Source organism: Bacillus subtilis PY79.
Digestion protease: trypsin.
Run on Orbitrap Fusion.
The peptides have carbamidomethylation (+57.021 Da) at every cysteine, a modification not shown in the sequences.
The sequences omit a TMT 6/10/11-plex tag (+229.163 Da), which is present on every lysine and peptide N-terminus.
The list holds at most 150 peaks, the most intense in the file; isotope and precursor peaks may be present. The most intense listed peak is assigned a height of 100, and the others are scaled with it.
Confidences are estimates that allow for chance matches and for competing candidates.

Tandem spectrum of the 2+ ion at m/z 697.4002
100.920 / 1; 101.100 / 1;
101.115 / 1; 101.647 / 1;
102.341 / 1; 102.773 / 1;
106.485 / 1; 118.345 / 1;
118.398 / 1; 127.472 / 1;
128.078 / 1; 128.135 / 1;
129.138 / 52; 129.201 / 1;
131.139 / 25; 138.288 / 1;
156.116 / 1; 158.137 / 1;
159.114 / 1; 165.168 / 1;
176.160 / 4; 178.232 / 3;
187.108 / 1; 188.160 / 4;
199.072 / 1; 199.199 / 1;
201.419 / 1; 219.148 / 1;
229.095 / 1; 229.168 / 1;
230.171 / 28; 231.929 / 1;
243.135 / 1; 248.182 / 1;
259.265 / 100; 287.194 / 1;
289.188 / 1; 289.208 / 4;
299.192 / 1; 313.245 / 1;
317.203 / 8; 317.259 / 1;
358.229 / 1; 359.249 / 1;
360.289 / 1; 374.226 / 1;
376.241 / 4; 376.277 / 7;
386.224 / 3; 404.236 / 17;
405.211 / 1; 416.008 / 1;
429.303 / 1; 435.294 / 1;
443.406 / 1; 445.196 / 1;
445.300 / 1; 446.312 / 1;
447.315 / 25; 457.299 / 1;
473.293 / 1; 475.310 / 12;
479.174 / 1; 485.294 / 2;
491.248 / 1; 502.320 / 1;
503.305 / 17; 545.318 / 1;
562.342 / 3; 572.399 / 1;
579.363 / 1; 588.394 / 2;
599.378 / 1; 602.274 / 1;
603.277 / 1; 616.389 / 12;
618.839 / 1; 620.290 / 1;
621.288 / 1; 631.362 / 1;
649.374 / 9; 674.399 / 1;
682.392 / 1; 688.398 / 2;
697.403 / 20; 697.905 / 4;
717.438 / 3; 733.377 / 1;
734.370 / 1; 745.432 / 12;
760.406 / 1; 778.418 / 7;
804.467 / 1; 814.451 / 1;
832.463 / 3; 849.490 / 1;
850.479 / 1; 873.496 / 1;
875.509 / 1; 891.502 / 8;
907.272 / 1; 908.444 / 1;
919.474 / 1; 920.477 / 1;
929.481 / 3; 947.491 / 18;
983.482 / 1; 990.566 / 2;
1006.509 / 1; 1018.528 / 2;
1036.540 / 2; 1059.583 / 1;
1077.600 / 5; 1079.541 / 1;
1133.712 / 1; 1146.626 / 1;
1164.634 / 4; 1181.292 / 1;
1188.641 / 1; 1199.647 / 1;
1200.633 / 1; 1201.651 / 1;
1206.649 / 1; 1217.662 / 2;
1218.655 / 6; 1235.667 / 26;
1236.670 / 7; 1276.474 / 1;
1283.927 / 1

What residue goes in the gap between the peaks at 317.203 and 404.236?
Measured gap 87.033 versus residue mass 87.032: a match to serine (S).

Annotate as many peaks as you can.
y1 376.277, y2 447.315, y3 562.342, y4 649.374, y5 778.418, y6 891.502, y7 990.566, y8 1077.600, b1 317.203, b2 404.236, b3 503.305, b4 616.389, b5 745.432, b6 832.463, b7 947.491, b8 1018.528, y1-NH3 359.249, y2-H2O 429.303, y3-NH3 545.318, y4-H2O 631.362, y5-H2O 760.406, y6-H2O 873.496, y8-H2O 1059.583, b2-H2O 386.224, b3-H2O 485.294, b6-H2O 814.451, b7-H2O 929.481, a1 289.208, a2 376.241, a3 475.310, a4 588.394, a5 717.438, a6 804.467, precursor-H2O^2 688.398, precursor^2 697.403, internal SV-CO 159.114, internal SV 187.108, internal LE 243.135, internal LESD 445.196, tag ion 230.171, tag reporter 128.135, tag reporter 129.138, tag reporter 131.139, precursor^2 isotope 697.905

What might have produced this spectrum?
SSVLESDAK (99%)

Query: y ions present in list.
y1, y2, y3, y4, y5, y6, y7 and y8.

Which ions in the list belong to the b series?
b1, b2, b3, b4, b5, b6, b7 and b8.

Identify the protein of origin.
Stage V sporulation protein T (spoVT, P37554), residues 110 to 118.

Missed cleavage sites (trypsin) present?
No site was missed.